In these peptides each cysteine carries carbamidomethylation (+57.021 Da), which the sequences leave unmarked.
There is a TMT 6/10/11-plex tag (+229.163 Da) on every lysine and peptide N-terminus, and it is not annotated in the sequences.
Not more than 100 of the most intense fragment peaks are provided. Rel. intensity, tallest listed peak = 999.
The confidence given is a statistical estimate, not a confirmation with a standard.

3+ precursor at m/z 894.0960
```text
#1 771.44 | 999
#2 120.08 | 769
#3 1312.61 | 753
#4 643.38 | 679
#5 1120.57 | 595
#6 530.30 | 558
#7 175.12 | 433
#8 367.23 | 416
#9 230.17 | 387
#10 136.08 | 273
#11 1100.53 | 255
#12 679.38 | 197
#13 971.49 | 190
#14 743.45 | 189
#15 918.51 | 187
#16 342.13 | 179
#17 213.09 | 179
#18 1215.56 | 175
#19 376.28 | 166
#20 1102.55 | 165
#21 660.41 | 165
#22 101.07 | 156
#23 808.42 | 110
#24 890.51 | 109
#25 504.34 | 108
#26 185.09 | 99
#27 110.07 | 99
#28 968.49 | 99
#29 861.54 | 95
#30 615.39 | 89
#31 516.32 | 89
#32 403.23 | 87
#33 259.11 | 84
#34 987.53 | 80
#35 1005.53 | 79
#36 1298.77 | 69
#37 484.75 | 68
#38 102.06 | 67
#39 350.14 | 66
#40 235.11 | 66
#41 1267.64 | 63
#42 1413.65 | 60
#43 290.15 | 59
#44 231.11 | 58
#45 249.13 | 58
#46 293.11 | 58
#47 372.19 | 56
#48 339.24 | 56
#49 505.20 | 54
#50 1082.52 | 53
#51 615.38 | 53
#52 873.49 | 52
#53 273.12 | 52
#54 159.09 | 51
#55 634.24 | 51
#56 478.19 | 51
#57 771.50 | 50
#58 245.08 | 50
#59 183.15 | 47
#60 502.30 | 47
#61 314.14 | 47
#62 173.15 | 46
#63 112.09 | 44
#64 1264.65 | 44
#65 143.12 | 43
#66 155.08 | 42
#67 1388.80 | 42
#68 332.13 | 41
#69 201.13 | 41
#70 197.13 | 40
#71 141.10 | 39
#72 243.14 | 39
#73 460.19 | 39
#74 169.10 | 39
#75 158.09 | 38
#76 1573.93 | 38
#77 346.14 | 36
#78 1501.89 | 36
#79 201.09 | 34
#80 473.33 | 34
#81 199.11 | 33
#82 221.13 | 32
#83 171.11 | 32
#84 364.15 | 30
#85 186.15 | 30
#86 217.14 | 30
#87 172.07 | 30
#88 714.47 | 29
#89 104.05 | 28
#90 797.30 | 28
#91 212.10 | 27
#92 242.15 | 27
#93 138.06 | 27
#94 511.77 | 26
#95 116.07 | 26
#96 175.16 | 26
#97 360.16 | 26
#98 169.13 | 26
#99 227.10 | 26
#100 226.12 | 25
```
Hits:
  HYLQFSDFTPDEYEYLLDR | 99%
Molecular formula: C122[13C]4H175N26[15N]O38; Calculated mass: 2679.2696 Da; Mass error: -1.3 ppm; Explained intensity: 81%; Bonds covered: 18 of 18; Protein match: Ornithine carbamoyltransferase (argF, Q0K783); Protein positions: 8-26; Neutral mass: 2679.266 Da
Peak labels: y1 175.12 | y2 290.15 | y3 403.23 | y4 516.32 | y5 679.38 | y6 808.42 | y7 971.49 | y8 1100.53 | y9 1215.56 | y10 1312.61 | b1 367.23 | b2 530.30 | b3 643.38 | b4 771.44 | b5 918.51 | b6 1005.53 | b7 1120.57 | b8 1267.64 | y1-NH3 158.09 | y2-NH3 273.12 | y8-H2O 1082.52 | b6-H2O 987.53 | b7-H2O 1102.55 | a1 339.24 | a2 502.30 | a3 615.38 | a4 743.45 | a5 890.51 | int(TP-CO) 171.11 | int(PD-CO) 185.09 | int(TP) 199.11 | int(PD) 213.09 | int(FT-CO) 221.13 | int(FT-H2O) 231.11 | int(FS) 235.11 | int(LQ) 242.15 | int(DE) 245.08 | int(FT) 249.13 | int(EY) 293.11 | int(TPD) 314.14 | int(FSD-H2O) 332.13 | int(PDE) 342.13 | int(DFT-H2O) 346.14 | int(FSD) 350.14 | int(DFT) 364.15 | int(QFSD) 478.19 | int(PDEY) 505.20 | int(PDEYE) 634.24 | int(PDEYEY) 797.30 | immonium Q 101.07 | immonium E 102.06 | immonium H 110.07 | immonium R-NH3 112.09 | immonium F 120.08 | immonium Y 136.08 | whole tag 230.17

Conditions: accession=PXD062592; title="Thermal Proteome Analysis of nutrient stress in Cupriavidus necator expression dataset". Origin (species): Cupriavidus necator H16. Sample conditions: strain: H16; material: cells. The protease here was trypsin. Instrument = Q Exactive. Peaks come from MaxQuant's processed lists, in which most multiply charged fragments are given as 1+.